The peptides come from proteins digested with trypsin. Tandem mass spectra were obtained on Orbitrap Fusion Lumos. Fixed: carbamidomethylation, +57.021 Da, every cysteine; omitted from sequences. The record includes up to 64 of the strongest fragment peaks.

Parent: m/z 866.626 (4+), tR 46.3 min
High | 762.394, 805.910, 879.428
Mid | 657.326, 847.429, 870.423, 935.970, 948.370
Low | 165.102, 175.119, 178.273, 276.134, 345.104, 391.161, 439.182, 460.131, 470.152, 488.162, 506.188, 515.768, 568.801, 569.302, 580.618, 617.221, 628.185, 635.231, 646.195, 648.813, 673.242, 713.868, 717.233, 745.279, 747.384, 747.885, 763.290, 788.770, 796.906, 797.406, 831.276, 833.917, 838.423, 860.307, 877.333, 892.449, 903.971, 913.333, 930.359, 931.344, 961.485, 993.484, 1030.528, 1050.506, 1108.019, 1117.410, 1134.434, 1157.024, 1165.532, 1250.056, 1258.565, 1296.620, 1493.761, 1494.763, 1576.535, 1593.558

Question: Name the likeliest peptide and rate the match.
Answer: FQDDEQNAGEDDNDIM(ox)SPLPADEEAELQRR 99%

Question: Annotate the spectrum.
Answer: y1 = 175.12, y8 = 1030.53, y8^2 = 515.77, y11^2 = 657.33, y12^2 = 713.87, y13^2 = 762.39, y14^2 = 805.91, y15^2 = 879.43, y16^2 = 935.97, y17^2 = 993.48, y18^2 = 1050.51, y19^2 = 1108.02, y20^2 = 1165.53, y22^2 = 1258.57, b2 = 276.13, b3 = 391.16, b4 = 506.19, b5 = 635.23, b6 = 763.29, b7 = 877.33, b8 = 948.37, b10 = 1134.43, b14 = 1593.56, y11-NH3 = 1296.62, y11-NH3^2 = 648.81, y14-H2O^2 = 796.91, y15-CH4SO^2 = 847.43, y15-H2O^2 = 870.42, y16-CH4SO^2 = 903.97, y17-CH4SO^2 = 961.49, y20-NH3^2 = 1157.02, y22-NH3^2 = 1250.06, b5-H2O = 617.22, b6-H2O = 745.28, b7-NH3 = 860.31, b8-H2O = 930.36, b8-NH3 = 931.34, b10-NH3 = 1117.41, b14-NH3 = 1576.54, int. DDN = 345.10, int. DDND = 460.13, int. QDDE = 488.16, y14-H2O^2 iso1 = 797.41

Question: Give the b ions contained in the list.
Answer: b2, b3, b4, b5, b6, b7, b8, b10 and b14.

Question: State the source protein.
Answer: DNA replication licensing factor MCM3 (MCM3, P24279), residues 808 to 837.